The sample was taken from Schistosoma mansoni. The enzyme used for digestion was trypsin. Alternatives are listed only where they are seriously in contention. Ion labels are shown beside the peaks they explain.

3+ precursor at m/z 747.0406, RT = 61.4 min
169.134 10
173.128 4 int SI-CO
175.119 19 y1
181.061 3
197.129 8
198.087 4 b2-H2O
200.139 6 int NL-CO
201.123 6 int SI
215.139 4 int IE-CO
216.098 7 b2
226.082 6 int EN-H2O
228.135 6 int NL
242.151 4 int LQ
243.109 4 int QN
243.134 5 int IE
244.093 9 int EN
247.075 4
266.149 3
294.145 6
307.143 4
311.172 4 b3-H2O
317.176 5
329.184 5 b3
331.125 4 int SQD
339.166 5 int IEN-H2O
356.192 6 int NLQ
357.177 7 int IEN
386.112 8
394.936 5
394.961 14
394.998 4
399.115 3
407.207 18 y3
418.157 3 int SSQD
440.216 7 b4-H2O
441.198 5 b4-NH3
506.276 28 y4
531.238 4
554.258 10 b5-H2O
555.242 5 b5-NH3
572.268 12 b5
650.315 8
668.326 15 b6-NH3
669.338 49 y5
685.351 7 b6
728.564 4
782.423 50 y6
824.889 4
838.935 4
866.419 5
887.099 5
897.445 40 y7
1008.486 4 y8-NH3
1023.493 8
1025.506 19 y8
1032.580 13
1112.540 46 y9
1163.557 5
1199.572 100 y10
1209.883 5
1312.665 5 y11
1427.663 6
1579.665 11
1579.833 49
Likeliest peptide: QSIENLQNLSSQDLYVTMR [almost certain]
Formula: C94H155N27O34S; Monoisotopic mass: 2238.0950 Da; Error: +2.2 ppm; Intensity explained: 72%; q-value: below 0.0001; Neutral mass: 2238.100 Da